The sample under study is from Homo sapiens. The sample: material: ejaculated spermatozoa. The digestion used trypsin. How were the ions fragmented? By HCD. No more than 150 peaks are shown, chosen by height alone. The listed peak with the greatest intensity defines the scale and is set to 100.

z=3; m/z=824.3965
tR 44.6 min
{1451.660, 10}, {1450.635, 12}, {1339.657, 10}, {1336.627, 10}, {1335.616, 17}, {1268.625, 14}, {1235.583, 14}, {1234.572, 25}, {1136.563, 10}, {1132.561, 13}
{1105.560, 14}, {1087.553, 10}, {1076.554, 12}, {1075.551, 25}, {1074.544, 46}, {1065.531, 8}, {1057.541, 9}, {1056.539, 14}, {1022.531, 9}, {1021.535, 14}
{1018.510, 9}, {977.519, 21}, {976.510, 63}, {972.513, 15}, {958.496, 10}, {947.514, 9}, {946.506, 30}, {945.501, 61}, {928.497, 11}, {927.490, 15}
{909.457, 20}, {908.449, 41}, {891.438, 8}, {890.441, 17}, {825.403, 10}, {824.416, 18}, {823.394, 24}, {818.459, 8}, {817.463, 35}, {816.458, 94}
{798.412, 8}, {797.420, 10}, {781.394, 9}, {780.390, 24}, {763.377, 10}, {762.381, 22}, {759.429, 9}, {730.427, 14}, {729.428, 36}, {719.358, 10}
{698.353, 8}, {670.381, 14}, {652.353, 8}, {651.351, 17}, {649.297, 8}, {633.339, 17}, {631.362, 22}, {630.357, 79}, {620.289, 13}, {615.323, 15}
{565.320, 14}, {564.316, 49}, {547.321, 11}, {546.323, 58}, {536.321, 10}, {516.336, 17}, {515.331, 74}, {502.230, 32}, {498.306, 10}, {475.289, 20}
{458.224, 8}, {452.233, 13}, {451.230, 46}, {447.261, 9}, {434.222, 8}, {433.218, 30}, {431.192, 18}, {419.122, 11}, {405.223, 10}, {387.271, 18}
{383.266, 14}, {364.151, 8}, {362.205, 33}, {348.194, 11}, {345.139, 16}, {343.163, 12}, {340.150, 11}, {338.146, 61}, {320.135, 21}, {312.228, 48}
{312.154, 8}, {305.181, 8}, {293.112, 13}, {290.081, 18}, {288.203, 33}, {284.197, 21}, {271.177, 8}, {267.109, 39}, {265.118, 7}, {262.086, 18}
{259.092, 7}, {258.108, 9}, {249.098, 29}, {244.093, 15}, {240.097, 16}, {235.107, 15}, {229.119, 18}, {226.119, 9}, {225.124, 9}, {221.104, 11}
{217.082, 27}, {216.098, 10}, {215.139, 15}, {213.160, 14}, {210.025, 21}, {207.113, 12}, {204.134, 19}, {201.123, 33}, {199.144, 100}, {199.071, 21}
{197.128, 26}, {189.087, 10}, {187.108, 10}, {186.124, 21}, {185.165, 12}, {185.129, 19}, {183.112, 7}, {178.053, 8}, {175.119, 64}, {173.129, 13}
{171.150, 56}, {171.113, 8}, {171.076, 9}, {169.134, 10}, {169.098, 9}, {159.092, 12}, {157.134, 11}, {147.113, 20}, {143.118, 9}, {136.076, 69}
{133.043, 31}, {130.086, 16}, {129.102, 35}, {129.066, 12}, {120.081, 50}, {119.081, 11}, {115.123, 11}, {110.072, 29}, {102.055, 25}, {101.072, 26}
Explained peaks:
101.072,imm(Q)
102.055,a1+
110.072,imm(H)
133.043,imm(C(cam))
157.134,int. AL-CO
169.098,int. SV-H2O
173.129,int. LS-CO
175.119,y1+
183.112,int. LS-H2O
185.129,int. AL
185.165,int. VL-CO
187.108,int. SV
189.087,int. SE-CO
199.071,int. SE-H2O
201.123,int. LS
213.160,int. VL
216.098,int. DQ-CO
217.082,int. SE
226.119,b4++
229.119,int. LD
240.097,int. EQ-H2O
244.093,int. DQ
249.098,b2-H2O+
258.108,int. EQ
259.092,int. EE
262.086,int. TC[+57.0215]
267.109,b2+
271.177,y2-NH3+
288.203,y2+
290.081,int. C[+57.0215]E
320.135,b3-H2O+
338.146,b3+
343.163,int. VDQ
345.139,int. SEQ
387.271,y3+
419.122,int. C[+57.0215]EE
433.218,b4-H2O+
434.222,b4-H2O+ iso1
451.230,b4+
452.233,b4+ iso1
458.224,int. LSEQ
498.306,y4-NH3+
515.331,y4+
516.336,y4+ iso1
536.321,a5+
564.316,b5+
565.320,b5+ iso1
630.357,y5+
631.362,y5+ iso1
633.339,b6-H2O+
651.351,b6+
652.353,b6+ iso1
729.428,y6+
730.427,y6+ iso1
762.381,b7-H2O+
763.377,b7-H2O+ iso1
780.390,b7+
781.394,b7+ iso1
816.458,y7+
817.463,y7+ iso1
818.459,y7+ iso2
890.441,b8-H2O+
891.438,b8-H2O+ iso1
908.449,b8+
909.457,b8+ iso1
927.490,y8-H2O+
928.497,y8-H2O+ iso1
945.501,y8+
946.506,y8+ iso1
947.514,y8+ iso2
1021.535,b9+
1022.531,b9+ iso1
1056.539,y9-H2O+
1057.541,y9-H2O+ iso1
1074.544,y9+
1075.551,y9+ iso1
1076.554,y9+ iso2
1136.563,b10+
1234.572,y10+
1235.583,y10+ iso1
1335.616,y11+
1336.627,y11+ iso1
1450.635,y12+
Best candidate: EHALLSEQLDTC[+57.0215]EESVDQVLR 99%
Modifications: carbamidomethylation on C12
Elemental formula: C102H167N29O40S
Share of listed intensity explained: 59%
Backbone bonds with an ion: 19 of 20
Observed mass: 2470.168 Da
Order not shown by the fragments: E1-H2